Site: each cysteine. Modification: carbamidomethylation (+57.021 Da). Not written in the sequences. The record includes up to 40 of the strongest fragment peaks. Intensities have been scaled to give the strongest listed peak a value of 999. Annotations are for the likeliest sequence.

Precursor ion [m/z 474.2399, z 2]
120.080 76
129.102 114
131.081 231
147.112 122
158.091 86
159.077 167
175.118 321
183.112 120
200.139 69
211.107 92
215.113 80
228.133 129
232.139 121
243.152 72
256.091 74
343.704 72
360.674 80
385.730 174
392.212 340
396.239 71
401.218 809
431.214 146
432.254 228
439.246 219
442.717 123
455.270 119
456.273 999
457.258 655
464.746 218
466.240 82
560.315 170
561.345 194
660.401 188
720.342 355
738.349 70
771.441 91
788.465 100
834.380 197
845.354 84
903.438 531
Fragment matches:
  175.118 y1
  232.139 y2
  432.254 y4
  560.315 y5
  720.342 y6
  360.674 y6(2+)
  834.380 y7
  228.133 b2
  158.091 y1-NH3
  215.113 y2-NH3
  211.107 b2-NH3
  200.139 a2
Leading candidate: LNCQSLGR
Match confidence: 0.99
Modified residues: only the fixed ones; Monoisotopic mass: 946.4654 Da; Mass error: -0.2 ppm; Backbone bonds with an ion: 6 of 7; Protein: Secreted frizzled-related protein 1 (sfrp-1, Q9GUF5); Precursor neutral mass: 946.465 Da; Residues whose order the peaks leave open: S5-L6

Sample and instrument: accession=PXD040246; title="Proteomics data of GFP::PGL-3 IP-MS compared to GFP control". Sample source (organism): Caenorhabditis elegans. Cleavage enzyme: trypsin. The peptide ions were fragmented by HCD; the mass spectrometer was Orbitrap Exploris 480.